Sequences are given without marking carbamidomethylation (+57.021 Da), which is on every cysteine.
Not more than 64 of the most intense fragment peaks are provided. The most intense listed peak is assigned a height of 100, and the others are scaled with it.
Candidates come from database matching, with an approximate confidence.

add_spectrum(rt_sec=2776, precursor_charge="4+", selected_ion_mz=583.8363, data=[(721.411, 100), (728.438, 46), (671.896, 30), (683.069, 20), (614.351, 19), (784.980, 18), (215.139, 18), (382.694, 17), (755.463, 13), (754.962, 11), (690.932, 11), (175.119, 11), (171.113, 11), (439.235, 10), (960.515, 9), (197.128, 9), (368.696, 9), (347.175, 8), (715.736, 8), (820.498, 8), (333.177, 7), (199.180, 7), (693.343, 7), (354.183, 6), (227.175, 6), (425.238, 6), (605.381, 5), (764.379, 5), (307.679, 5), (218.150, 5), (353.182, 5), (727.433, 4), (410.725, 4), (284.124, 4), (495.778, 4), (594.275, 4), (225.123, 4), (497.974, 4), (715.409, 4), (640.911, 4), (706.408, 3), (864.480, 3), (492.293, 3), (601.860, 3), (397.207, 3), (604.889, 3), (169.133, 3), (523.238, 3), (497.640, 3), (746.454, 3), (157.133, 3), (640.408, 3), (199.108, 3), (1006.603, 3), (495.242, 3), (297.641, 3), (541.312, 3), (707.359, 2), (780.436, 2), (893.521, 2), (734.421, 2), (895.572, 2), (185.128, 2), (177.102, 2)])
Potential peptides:
1. GLN[Deamidated]GRGHALLILRPEELGFLR: 90%
Formula: C105H174N32O28
Calculated monoisotopic mass: 2331.3175 Da
Precursor error: -0.6 ppm
Matched intensity: 65%
Protein: ATP-dependent RNA helicase DDX18 (DDX18, Q9NVP1)
Residues: 519-539
Observed mass: 2331.316 Da
Annotation:
157.133 → int. AL-28
171.113 → b2
175.119 → y1
185.128 → int. AL
199.180 → int. LL-28
227.175 → int. LL
347.175 → b7^2
382.694 → b8^2
439.235 → b9^2
492.293 → y4
495.778 → b10^2
541.312 → y19^4
605.381 → y5
614.351 → b17^3
671.896 → y11^2
683.069 → y18^3
693.343 → b7
721.411 → y19^3
728.438 → y12^2
734.421 → y6
764.379 → b8
784.980 → y13^2
820.498 → y14^2
864.480 → b16^2
960.515 → y8

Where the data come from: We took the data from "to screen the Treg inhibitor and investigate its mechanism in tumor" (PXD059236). The sample analysed here came from Homo sapiens. The sample: strain: HEK293T expressing RUNX1-Clu-Myc; genotype: overexpression of RUNX1-Clu-Myc; treatment: MG132 then Lanatoside C; dose: MG132 5 µM; time: MG132 1 h, then Lanatoside C 6 h. Protease used: trypsin. Fragmentation by HCD; spectra measured on Orbitrap Fusion Lumos.